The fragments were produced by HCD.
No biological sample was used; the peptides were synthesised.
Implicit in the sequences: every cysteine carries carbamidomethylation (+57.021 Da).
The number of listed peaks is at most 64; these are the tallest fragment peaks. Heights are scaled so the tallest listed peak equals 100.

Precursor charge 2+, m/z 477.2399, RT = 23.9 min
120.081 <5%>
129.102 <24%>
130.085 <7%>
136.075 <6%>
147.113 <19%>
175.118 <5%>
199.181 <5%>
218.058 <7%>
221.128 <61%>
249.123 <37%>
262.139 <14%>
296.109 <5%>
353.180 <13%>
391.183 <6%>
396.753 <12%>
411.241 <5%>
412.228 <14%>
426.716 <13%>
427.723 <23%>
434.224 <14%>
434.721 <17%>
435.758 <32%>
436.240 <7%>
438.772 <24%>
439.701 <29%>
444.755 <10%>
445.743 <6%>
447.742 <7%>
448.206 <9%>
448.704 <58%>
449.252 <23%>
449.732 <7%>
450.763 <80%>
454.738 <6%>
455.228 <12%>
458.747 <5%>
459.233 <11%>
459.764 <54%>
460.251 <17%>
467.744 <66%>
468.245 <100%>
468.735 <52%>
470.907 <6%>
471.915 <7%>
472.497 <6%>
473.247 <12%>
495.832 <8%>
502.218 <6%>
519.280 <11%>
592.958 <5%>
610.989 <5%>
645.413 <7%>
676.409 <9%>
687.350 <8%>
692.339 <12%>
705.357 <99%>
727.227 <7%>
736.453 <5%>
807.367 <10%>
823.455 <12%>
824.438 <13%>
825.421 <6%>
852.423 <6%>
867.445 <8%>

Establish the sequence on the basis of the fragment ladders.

A precursor at m/z 477.2399 with charge 2+ means a neutral mass of 952.465 Da.

y ions: C-terminus first, starting mass water plus a proton (19.018):
y1 147.113: +128.095 = K
y2 262.139: +115.026 = D
y3 391.183: +129.044 = E
y4 519.280: +128.097 = K
y5 705.357: +186.077 = W
y6 852.423: +147.066 = F
From: last y ion; to: whole peptide (MH+); difference: 101.05 = T

In the b series, reading runs from the N-terminus and begins at a proton (1.007):
b2 249.123: +248.116 = perhaps F + T (order unknown)
b(n) 692.339: +443.216 = a gap that this step does not resolve
b(n) 807.367: +115.028 = D
From the end of the b ladder to the whole peptide (MH+, less water): 128.09 = K

Assigned peptide TFWKEDK, theoretical mass 952.465 Da.

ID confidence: secure
Interpreted peaks: y5 (705.36), a2 (221.13), b2 (249.12), y1-H2O (129.10), y1 (147.11), y2 (262.14), y5++ (353.18), y6++ (426.72), b5 (692.34), y4 (519.28), b6 (807.37), y5-H2O (687.35), y1-NH3 (130.09), y3 (391.18), y6 (852.42), imm F (120.08)